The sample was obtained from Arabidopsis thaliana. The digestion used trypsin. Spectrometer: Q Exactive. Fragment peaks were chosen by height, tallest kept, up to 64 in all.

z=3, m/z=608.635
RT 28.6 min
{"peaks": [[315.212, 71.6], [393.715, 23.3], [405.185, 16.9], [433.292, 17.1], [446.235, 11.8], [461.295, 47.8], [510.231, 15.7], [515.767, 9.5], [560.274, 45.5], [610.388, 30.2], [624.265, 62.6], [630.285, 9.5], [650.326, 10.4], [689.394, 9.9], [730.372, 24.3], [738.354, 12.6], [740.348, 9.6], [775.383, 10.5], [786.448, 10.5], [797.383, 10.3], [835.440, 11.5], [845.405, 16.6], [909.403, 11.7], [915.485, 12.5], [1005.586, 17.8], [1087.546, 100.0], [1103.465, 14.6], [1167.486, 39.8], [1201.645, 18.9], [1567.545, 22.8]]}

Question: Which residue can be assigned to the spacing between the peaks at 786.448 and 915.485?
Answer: A residue mass of 129.043, that of glutamate (E), matches the observed gap of 129.037.

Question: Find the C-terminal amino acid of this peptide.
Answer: K, lysine.

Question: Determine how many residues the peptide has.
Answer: The peptide has 16 residues.

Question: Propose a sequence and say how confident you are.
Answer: PLLHPVEEDGINSEM[Oxidation]K
Est. probability: 99%

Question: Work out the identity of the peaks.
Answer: 405.185 [y3-H2O+] | 433.292 [a4+] | 461.295 [b4+] | 510.231 [y4+] | 515.767 [b9++] | 624.265 [y5+] | 730.372 [y7-CH4SO+] | 786.448 [b7+] | 845.405 [y8-CH4SO+] | 909.403 [y8+] | 915.485 [b8+] | 1087.546 [b10+] | 1167.486 [y10+]

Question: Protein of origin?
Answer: Patched family protein (ATNPC1-2, F4JTN1), residues 311 to 326 (other genes whose proteins hold it: 5).

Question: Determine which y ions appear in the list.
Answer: y4, y5, y8 and y10.

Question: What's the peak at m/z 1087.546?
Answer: m/z 1087.546 = b10+; the first 10 residues (PLLHPVEEDG), charge 1+.